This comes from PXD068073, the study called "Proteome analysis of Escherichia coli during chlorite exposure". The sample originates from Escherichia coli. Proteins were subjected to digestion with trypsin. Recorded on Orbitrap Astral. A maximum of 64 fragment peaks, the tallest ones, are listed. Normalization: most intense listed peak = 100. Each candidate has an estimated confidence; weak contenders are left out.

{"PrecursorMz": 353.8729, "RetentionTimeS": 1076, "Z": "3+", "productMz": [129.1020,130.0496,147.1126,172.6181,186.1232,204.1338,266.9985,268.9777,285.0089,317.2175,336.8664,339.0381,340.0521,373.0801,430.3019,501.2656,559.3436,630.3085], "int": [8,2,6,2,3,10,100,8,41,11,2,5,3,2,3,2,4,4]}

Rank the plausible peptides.
GKSVEEILGK 99%

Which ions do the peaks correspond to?
- y1-H2O, 129.1020
- y1, 147.1126
- b2, 186.1232
- y2, 204.1338
- y3, 317.2175
- y4, 430.3019
- b5, 501.2656
- y5, 559.3436
- b6, 630.3085

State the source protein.
Small ribosomal subunit protein uS5 (rpsE, P0A7W3), residues 158 to 167.

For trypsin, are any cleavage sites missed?
Missed cleavages: 1; C-terminal to K2.

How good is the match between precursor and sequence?
A theoretical m/z of 353.8730 puts the error at -0.3 ppm.